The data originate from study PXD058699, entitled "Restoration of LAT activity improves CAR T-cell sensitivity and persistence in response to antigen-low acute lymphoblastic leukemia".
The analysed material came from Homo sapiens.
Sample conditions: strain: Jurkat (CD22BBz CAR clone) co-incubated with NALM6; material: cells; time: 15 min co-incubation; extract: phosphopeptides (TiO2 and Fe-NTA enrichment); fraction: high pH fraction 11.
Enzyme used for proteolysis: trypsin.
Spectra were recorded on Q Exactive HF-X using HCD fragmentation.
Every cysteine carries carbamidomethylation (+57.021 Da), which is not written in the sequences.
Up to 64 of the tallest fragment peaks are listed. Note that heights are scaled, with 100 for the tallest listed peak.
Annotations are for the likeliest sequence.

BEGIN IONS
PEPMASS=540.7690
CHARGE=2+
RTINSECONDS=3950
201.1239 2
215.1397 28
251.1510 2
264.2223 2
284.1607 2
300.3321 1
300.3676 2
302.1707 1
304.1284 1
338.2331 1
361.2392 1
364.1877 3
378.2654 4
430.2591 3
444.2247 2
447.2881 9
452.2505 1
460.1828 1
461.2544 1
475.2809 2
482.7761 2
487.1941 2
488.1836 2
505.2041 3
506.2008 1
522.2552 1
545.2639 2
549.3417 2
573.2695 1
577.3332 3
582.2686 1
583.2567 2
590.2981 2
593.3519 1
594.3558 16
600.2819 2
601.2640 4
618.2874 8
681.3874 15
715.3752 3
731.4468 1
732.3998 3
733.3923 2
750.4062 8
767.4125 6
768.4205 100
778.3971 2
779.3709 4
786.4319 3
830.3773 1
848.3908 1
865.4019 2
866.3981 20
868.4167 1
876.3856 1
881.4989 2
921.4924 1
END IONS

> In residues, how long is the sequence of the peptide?
9 amino acid residues.

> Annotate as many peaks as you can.
264.2223  y2
378.2654  y3
545.2639  y4
779.3709  y6
866.3981  y7
215.1397  b2
302.1707  b3
361.2392  y3-NH3
447.2881  y4-H3PO4
594.3558  y5-H3PO4
681.3874  y6-H3PO4
768.4205  y7-H3PO4
848.3908  y7-H2O
881.4989  y8-H3PO4
284.1607  b3-H2O
201.1239  int LS

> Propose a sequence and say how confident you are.
  TLSSFS(ph)NLK(+4) (confidence 99%)